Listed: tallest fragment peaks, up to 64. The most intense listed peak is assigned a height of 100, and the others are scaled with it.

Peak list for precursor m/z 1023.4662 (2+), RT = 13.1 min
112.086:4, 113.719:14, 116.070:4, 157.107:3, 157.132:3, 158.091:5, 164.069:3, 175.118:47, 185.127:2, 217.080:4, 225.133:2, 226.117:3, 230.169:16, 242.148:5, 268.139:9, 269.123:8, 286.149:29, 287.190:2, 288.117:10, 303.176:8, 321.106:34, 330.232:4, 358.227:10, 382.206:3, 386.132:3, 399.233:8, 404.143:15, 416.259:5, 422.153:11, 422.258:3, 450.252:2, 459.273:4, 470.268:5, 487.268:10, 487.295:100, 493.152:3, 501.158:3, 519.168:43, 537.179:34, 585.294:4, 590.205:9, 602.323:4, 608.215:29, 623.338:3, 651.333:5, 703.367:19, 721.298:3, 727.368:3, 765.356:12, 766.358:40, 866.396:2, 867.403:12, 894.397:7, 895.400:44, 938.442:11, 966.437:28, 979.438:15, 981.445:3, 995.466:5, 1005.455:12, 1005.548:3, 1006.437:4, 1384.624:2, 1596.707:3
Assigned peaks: none made
Suggested sequence: no peptide assigned
Neutral mass: 2044.918 Da

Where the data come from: Enzyme: trypsin. Tandem mass spectra were obtained by HCD.